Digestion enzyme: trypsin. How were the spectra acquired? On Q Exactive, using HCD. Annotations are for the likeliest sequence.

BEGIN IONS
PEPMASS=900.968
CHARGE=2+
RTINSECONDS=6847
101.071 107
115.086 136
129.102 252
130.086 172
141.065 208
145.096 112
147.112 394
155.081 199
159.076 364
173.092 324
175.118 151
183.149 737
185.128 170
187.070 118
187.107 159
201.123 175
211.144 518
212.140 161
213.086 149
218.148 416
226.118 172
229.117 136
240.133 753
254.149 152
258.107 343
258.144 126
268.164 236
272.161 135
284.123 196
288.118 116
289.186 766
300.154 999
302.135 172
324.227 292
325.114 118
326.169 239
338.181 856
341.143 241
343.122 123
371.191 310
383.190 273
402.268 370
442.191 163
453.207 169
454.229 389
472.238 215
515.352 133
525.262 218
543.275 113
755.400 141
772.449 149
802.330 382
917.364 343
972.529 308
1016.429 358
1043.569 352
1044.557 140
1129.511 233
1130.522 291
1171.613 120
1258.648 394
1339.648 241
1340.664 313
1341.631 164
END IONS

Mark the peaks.
imm. Q 101.07, y1-H2O 129.10, y1-NH3 130.09, y1 147.11, a2 159.08, b2 187.07, y2-NH3 201.12, y2 218.15, a3 272.16, y3 289.19, b3 300.15, b4 371.19, y4 402.27, b5-H2O 454.23, b5 472.24, y5 515.35, b6-H2O 525.26, b6 543.28, y7 772.45, y9 972.53, y10 1043.57, y12 1258.65

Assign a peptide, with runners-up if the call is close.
{"ADLATASQAAEQELIAAK": 0.99}

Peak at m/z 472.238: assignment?
Peak at m/z 472.238, assigned b5: the first 5 residues (ADLAT), charge 1+.

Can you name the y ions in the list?
y1, y2, y3, y4, y5, y7, y9, y10 and y12.

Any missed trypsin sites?
Missed cleavages: none.